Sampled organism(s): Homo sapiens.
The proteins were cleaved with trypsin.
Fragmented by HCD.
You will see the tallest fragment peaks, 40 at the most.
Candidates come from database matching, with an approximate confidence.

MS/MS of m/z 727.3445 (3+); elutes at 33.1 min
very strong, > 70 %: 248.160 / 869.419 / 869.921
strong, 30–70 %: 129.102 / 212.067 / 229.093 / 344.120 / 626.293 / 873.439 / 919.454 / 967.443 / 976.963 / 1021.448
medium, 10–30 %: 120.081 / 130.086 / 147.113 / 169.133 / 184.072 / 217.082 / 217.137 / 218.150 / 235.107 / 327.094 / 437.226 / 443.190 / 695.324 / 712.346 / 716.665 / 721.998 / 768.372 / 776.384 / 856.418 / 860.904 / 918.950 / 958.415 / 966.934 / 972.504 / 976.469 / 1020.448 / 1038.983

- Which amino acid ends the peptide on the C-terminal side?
  Lysine (K)

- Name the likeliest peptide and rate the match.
  NNDVWQNHEAVPGRAEDTK
Confidence: confident, 99%

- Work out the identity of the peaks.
  869.92,y15²⁺ iso1
248.16,y2
869.42,y15²⁺
873.44,y8
229.09,b2
344.12,b3
976.96,y17²⁺ iso1
967.44,y17-H2O²⁺
129.10,y1-H2O
626.29,internal PGRAED
919.45,y16²⁺ iso1
212.07,b2-NH3
976.47,y17²⁺
147.11,y1
327.09,b3-NH3
966.93,b17²⁺
918.95,y16²⁺
958.42,b17-NH3²⁺
443.19,b4
776.38,y7
437.23,y8²⁺
130.09,y1-NH3
860.90,y15-NH3²⁺
217.08,internal DT
712.35,y13²⁺
972.50,y9
856.42,y8-NH3

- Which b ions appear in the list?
  b2, b3, b4 and b17.

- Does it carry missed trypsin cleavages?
  1, C-terminal to R14.

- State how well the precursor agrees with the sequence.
  The m/z should be 727.3420 in theory, so the error is +3.4 ppm.

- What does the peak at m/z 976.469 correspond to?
  The identity of the m/z 976.469 peak is y17²⁺: the last 17 residues (DVWQNHEAVPGRAEDTK), charge 2+.